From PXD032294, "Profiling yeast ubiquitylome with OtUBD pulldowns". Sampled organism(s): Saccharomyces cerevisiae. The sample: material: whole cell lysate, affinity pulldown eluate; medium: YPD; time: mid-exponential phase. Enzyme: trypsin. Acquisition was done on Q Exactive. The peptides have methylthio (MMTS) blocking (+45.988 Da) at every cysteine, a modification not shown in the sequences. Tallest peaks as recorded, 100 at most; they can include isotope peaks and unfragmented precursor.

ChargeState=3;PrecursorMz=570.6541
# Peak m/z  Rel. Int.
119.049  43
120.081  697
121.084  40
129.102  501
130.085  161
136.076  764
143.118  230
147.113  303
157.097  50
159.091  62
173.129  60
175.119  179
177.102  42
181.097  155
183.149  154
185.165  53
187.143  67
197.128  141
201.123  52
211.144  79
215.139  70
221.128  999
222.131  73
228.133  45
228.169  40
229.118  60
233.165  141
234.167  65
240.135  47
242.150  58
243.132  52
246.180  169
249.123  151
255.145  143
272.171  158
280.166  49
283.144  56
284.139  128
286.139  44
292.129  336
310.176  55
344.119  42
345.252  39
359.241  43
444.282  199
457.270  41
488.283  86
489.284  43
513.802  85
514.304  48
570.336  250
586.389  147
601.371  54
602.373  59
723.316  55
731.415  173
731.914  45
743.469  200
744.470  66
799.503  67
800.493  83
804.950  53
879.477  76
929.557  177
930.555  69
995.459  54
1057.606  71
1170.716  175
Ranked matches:
1. TFYQIEKDVIQVVK [99%]
Elemental formula: C80H128N18O23
Calculated monoisotopic mass: 1708.9400 Da
Backbone bonds with an ion: 9 of 13
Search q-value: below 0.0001
Organism: Saccharomyces cerevisiae
Residues whose order the peaks leave open: Y3-Q4, E6-K7, D8-V9, I10-Q11
Fragment ions: 120.081 -> immonium F; 121.084 -> immonium F isotope; 129.102 -> y1-18; 130.085 -> y1-17; 136.076 -> immonium Y; 147.113 -> y1; 173.129 -> y3^2+; 215.139 -> int(IE-28); 221.128 -> a2; 222.131 -> a2 isotope; 228.133 -> int(QV); 228.169 -> y2-18; 242.150 -> int(QI); 243.132 -> int(IE); 246.180 -> y2; 249.123 -> b2; 292.129 -> int(YQ); 345.252 -> y3; 586.389 -> y5; 731.415 -> y12^2+; 731.914 -> y12^2+ isotope; 800.493 -> y7; 804.950 -> y13^2+; 1057.606 -> y9; 1170.716 -> y10